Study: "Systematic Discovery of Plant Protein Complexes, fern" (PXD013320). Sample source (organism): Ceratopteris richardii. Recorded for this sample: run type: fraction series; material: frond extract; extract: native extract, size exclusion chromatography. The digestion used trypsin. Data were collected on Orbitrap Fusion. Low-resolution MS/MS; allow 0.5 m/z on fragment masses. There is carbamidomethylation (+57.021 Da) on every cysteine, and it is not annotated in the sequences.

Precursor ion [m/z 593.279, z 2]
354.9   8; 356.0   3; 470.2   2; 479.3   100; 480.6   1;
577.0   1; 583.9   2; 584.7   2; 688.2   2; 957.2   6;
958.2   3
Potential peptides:
  EVPGDGNDAVGR, 60%
  other, 40%
Peak annotations:
| m/z | ion |
|---|---|
| 479.3 | y(10)++ |